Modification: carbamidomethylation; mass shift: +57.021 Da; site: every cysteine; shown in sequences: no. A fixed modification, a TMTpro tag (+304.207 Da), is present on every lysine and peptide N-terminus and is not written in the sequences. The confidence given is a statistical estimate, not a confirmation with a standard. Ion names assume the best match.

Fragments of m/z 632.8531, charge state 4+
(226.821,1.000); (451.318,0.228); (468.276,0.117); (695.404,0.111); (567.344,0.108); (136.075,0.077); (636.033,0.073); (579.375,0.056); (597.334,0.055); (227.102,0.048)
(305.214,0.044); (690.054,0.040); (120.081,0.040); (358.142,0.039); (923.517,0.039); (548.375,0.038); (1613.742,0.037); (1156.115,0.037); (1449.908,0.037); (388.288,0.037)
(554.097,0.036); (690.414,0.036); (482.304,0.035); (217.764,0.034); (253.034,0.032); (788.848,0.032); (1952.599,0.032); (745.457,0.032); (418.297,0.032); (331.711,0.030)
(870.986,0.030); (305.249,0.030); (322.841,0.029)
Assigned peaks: 451.318 y1, 579.375 y2, 468.276 b1, 567.344 b2, 695.404 b3, 923.517 b5, 690.414 y3-H2O, 358.142 internal-PEM, 136.075 imm. Y, 305.214 tag ion
Candidate peptides: {"YVQIDPEMVTVQLEQK": "90%"}
Mods: only the fixed ones
Intensity explained: 32%
Cleavages seen: 6 of 15
Neutral mass: 2527.383 Da

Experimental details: The protease here was trypsin. Instrument | Orbitrap Fusion Lumos.